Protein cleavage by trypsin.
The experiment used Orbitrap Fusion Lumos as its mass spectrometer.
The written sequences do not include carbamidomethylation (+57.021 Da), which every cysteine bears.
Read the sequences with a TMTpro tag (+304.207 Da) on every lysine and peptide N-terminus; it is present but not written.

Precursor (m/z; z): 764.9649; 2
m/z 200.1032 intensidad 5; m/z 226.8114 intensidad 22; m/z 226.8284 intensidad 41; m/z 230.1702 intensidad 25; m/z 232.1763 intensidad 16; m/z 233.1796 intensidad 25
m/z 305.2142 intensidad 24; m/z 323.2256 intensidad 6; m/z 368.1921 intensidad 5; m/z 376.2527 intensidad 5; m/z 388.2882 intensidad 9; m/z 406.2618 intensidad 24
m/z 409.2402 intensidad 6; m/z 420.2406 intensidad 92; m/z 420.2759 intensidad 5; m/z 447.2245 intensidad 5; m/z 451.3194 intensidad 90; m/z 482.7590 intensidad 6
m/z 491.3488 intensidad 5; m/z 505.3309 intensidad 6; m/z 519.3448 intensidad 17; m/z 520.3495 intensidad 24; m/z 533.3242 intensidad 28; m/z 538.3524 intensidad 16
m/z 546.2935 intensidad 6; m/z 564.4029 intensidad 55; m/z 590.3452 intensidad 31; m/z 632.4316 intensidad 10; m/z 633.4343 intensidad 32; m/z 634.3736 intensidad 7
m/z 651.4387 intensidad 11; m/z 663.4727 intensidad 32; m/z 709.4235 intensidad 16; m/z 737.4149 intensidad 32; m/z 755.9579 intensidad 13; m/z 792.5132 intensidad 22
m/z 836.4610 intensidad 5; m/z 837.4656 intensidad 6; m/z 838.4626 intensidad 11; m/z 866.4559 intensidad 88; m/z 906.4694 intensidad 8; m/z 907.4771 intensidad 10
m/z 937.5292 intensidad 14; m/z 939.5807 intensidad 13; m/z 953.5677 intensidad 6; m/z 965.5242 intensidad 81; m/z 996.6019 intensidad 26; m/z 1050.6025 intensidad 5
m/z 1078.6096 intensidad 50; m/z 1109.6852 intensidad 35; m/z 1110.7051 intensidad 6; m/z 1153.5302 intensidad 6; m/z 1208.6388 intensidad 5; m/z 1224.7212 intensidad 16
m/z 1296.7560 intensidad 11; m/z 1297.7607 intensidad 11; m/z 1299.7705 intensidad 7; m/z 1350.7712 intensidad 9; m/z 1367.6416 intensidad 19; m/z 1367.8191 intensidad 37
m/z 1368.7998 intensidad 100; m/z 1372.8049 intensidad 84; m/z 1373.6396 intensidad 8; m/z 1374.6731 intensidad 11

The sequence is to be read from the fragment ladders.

From precursor m/z 764.9649 and charge 2+, the neutral mass comes to 1527.915 Da.

Series: y; read from: C-terminus; start: water plus a proton (19.018):
y1 451.3194: +432.3016 = K(+304.21)
y2 564.4029: +113.0835 = L/I
y3 663.4727: +99.0698 = V
y4 792.5132: +129.0405 = E
y5 939.5807: +147.0675 = F
y6 996.6019: +57.0212 = G
y7 1109.6852: +113.0833 = L/I
Interval from the last y ion to the full peptide (MH+): 419.24 = D with the terminal +304.21

Reading from the N-terminal end, the b series starts at a proton (1.007):
b1 420.2406: +419.2333 = D with the terminal +304.21
b2 533.3242: +113.0836 = L/I
b3 590.3452: +57.0210 = G
b4 737.4149: +147.0697 = F
b5 866.4559: +129.0410 = E
b6 965.5242: +99.0683 = V
b7 1078.6096: +113.0854 = L/I
End of the b ladder to MH+ - H2O: 432.30 = K(+304.21)

Record: peptide DLGFEVIK, matched; mass 1527.916 Da, calculated. Caveat: nothing in these steps tells L from I.

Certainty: firm
Annotated peaks: 305.2142 cleaved tag, 420.2406 b1+, 447.2245 int(LGFE), 451.3194 y1+, 505.3309 a2+, 533.3242 b2+, 564.4029 y2+, 590.3452 b3+, 663.4727 y3+, 709.4235 a4+, 737.4149 b4+, 755.9579 precursor-H2O++, 792.5132 y4+, 838.4626 a5+, 866.4559 b5+, 937.5292 a6+, 939.5807 y5+, 965.5242 b6+, 996.6019 y6+, 1078.6096 b7+, 1109.6852 y7+